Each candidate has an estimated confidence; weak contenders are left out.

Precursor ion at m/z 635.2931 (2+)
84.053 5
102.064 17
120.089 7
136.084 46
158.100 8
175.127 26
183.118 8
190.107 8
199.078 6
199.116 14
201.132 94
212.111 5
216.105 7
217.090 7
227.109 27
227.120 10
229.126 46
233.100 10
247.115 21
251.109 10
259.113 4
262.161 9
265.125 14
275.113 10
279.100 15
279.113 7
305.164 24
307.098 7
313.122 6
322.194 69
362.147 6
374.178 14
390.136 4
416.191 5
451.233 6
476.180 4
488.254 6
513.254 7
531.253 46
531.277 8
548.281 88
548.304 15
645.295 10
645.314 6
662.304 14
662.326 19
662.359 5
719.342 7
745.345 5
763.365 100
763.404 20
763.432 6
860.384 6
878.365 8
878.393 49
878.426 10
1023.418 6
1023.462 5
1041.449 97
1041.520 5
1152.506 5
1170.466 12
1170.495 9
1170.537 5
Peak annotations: 305.164 [y2-NH3], 374.178 [b3-H2O], 451.233 [y3], 531.253 [y4-NH3], 548.281 [y4], 645.295 [y5-NH3], 662.326 [y5], 745.345 [y6-H2O], 763.365 [y6], 860.384 [y7-H2O], 878.393 [y7], 1023.462 [y8-H2O], 1041.449 [y8], 1152.506 [y9-H2O], 1170.495 [y9]
Best match: VEYDTNPEFR, firm, 99%
Chemical formula: C56H80N14O20; Theoretical neutral mass: 1268.5673 Da; Error: +3.4 ppm; Residues whose order the peaks leave open: E8-R10

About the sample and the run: The protein sample was treated with trypsin for digestion.